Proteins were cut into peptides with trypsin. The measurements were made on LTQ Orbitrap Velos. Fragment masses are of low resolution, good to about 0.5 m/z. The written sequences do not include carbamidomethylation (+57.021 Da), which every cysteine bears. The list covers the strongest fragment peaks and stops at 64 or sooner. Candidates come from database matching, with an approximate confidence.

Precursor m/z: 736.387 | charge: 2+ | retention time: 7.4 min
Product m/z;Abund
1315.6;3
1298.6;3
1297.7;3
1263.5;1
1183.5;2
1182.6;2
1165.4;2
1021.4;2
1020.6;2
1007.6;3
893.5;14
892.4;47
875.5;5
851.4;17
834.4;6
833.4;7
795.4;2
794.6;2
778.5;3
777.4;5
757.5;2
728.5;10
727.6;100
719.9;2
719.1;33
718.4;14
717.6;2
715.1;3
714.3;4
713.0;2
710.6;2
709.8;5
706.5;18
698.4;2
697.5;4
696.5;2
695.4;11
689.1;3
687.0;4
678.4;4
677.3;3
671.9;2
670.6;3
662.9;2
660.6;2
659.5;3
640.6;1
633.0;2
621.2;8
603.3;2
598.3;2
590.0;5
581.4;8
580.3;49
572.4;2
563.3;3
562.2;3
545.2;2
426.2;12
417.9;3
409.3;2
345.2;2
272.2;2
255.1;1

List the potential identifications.
IYKTDRDKYNR [0.99]

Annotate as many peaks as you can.
580.3 = y(4); 695.4 = y(5); 851.4 = y(6); 426.2 = y(6)^2; 598.3 = y(9)^2; 621.2 = b(5); 777.4 = b(6); 892.4 = b(7); 1183.5 = b(9); 1297.7 = b(10); 272.2 = y(2)-17; 562.2 = y(4)-18; 563.3 = y(4)-17; 677.3 = y(5)-18; 833.4 = y(6)-18; 603.3 = b(5)-18; 875.5 = b(7)-17; 727.6 = precursor-18^2; 581.4 = y(4) 13C; 696.5 = y(5) 13C; 778.5 = b(6) 13C; 893.5 = b(7) 13C

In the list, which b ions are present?
b5, b6, b7, b9 and b10.

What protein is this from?
Ubiquitin-conjugating enzyme E2 D3 (UBE2D3, P61077), residues 126 to 136.

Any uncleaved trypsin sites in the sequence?
After K3, R6 and K8; 3 in total.